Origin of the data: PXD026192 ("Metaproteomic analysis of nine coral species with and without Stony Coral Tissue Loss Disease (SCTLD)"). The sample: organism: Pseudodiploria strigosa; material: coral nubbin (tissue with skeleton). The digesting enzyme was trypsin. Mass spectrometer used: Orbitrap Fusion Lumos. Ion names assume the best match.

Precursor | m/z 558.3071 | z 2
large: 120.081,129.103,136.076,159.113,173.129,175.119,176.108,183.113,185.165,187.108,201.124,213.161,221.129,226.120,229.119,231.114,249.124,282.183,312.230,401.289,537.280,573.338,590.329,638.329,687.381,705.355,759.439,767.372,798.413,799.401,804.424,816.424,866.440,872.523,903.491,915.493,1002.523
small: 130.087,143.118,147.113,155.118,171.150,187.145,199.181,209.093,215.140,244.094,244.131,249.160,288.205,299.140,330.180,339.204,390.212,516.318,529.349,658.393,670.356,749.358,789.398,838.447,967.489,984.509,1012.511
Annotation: 175.119 -> y1, 288.205 -> y2, 401.289 -> y3, 516.318 -> y4, 573.338 -> y5, 687.381 -> y6, 816.424 -> y7, 915.493 -> y8, 1002.523 -> y9, 201.124 -> b2, 670.356 -> y6-17, 798.413 -> y7-18, 799.401 -> y7-17, 984.509 -> y9-18, 183.113 -> b2-18, 282.183 -> b3-18, 173.129 -> a2, 159.113 -> int SV-28, 187.108 -> int SV, 229.119 -> int VE, 244.094 -> int EN
Rank 1: LSVENGDLLR
ID confidence: 99%
Bond coverage: 9 of 9 | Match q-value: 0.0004 | Measured neutral mass: 1114.600 Da | Residues whose order the peaks leave open: none
Likely interfering peptide: VLVVDQLSSR, 2+, precursor 558.33. Ions: 213.161 -> b2, 312.230 -> b3, 590.329 -> y5, 705.355 -> y6, 804.424 -> y7, 903.491 -> y8